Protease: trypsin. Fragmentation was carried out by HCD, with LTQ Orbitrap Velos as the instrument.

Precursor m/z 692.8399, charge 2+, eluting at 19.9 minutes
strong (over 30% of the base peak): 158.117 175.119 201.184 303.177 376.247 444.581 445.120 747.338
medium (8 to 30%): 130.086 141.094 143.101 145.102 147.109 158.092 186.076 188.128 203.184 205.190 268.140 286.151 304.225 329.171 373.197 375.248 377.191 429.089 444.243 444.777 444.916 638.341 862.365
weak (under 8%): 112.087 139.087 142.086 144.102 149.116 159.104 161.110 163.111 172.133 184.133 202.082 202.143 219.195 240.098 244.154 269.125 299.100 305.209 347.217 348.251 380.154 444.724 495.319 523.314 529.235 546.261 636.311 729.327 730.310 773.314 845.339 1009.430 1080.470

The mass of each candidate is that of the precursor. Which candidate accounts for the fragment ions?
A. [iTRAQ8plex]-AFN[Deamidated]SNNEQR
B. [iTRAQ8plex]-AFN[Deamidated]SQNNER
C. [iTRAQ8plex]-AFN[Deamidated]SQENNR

A fits best. A count of matched b and y ions gives 9 for A, 7 for B and 7 for C.

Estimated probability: 99%
Fragment matches:
  112.087 immonium R-NH3
  158.092 y1-NH3+
  175.119 y1+
  286.151 y2-NH3+
  303.177 y2+
  305.209 cleaved tag
  348.251 a1+
  376.247 b1+
  495.319 a2+
  523.314 b2+
  529.235 y4-NH3+
  546.261 y4+
  638.341 b3+
  729.327 y6-H2O+
  730.310 y6-NH3+
  747.338 y6+
  845.339 y7-NH3+
  862.365 y7+
  1009.430 y8+